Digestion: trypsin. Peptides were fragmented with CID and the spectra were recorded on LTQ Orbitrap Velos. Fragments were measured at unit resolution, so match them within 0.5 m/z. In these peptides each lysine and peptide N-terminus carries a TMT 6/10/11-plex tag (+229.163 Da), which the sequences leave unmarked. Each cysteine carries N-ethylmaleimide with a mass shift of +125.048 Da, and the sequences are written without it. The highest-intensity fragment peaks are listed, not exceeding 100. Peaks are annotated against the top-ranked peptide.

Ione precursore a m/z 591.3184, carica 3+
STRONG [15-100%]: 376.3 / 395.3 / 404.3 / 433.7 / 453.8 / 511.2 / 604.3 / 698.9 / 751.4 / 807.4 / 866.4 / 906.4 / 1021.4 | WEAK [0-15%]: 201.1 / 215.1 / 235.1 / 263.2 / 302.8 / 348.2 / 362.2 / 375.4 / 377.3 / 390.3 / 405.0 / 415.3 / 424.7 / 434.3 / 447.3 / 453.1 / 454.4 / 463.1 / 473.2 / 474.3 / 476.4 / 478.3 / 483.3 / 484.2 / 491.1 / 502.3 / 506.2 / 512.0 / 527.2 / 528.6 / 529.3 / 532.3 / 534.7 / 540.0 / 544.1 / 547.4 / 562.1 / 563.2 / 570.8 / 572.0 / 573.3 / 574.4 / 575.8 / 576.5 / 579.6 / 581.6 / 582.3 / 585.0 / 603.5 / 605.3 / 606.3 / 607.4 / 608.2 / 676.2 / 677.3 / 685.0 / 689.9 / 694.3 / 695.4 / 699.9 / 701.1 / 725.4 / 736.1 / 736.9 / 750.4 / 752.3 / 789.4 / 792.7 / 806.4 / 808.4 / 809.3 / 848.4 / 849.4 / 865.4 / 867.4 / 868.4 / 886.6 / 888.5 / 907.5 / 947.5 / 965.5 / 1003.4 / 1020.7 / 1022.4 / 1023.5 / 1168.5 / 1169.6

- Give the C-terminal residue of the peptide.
  K = lysine.

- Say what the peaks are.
  376.3 = y1; 604.3 = y2; 751.4 = y3; 866.4 = y4; 433.7 = y4^2+; 965.5 = y5; 483.3 = y5^2+; 607.4 = b3; 694.3 = b4; 807.4 = b5; 404.3 = b5^2+; 906.4 = b6; 453.8 = b6^2+; 1021.4 = b7; 511.2 = b7^2+; 1168.5 = b8; 698.9 = b9^2+; 848.4 = y4-H2O; 789.4 = b5-H2O; 395.3 = b5-H2O^2+; 575.8 = b8-H2O^2+; 377.3 = y1 M+1; 605.3 = y2 M+1; 608.2 = b3 M+1; 695.4 = b4 M+1; 752.3 = y3 M+1; 808.4 = b5 M+1; 849.4 = y4-H2O M+1; 867.4 = y4 M+1; 907.5 = b6 M+1; 1022.4 = b7 M+1; 1169.6 = b8 M+1

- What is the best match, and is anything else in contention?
  TFESLVDFCK, near certain, 99%

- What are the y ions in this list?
  y1, y2, y3, y4 and y5.

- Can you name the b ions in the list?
  b3, b4, b5, b6, b7, b8 and b9.

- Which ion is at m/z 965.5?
  Identity of m/z 965.5: y5 - the last 5 residues (VDFCK), charge 1+.

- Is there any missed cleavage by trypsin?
  No missed sites.